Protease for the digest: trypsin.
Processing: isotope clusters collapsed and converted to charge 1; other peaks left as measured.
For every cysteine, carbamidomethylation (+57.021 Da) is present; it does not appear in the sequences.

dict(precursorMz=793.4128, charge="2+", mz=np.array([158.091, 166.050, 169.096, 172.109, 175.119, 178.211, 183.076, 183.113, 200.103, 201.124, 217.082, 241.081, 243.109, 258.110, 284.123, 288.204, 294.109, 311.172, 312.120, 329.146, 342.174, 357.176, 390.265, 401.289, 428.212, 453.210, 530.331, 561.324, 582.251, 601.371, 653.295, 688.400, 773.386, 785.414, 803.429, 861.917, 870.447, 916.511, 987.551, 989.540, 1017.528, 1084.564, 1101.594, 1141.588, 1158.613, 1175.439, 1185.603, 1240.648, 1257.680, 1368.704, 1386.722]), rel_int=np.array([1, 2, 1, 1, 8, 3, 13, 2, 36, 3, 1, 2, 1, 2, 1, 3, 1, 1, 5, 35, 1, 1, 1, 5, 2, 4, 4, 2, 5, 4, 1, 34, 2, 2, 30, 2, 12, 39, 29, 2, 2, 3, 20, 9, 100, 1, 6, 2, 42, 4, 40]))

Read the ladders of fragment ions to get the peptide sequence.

Precursor record: m/z 793.4128 | charge 2+ | neutral mass 1584.811 Da.

y series, reading in from the C-terminus, initial value water plus a proton (19.018):
y1 175.119: +156.101 = R
y2 288.204: +113.085 = L/I
y3 401.289: +113.085 = L/I
y4 530.331: +129.042 = E
y5 601.371: +71.040 = A
y6 688.400: +87.029 = S
y7 803.429: +115.029 = D
y8 916.511: +113.082 = L/I
y9 987.551: +71.040 = A
y10 1101.594: +114.043 = N
y11 1158.613: +57.019 = G
y12 1257.680: +99.067 = V
y13 1386.722: +129.042 = E
Step from the last y ion to MH+: 199.10 = a gap that may be A + Q (this step gives no order)

With a proton (1.007) as the starting point, the b ladder from the N-terminus reads:
b2 200.103: +199.096 = a gap that may be A + Q (this step gives no order)
b3 329.146: +129.043 = E
b4 428.212: +99.066 = V

So far the sequence reads (199.096 Da)EVGNALDSAELLR, with masses in place of the unread parts. Mass does not tell L from I, so L stands for either.

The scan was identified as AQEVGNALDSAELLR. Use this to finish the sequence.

AQ weighs 199.096, for the gap of 199.096.
Total: 1584.811 Da calculated, 1584.811 Da from the precursor.

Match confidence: very strong, 99%
Interpreted peaks:
- y1-NH3, 158.091
- a2, 172.109
- y1, 175.119
- b2-NH3, 183.076
- b2, 200.103
- GNA internal, 243.109
- QE internal, 258.110
- y2, 288.204
- b3-NH3, 312.120
- b3, 329.146
- QEV internal, 357.176
- y3, 401.289
- b4, 428.212
- y4, 530.331
- b6-NH3, 582.251
- y5, 601.371
- b7-NH3, 653.295
- y6, 688.400
- y7-H2O, 785.414
- y7, 803.429
- y8, 916.511
- y9, 987.551
- y10-NH3, 1084.564
- y10, 1101.594
- y11-NH3, 1141.588
- y11, 1158.613
- y12-NH3, 1240.648
- y12, 1257.680
- y13-H2O, 1368.704
- y13, 1386.722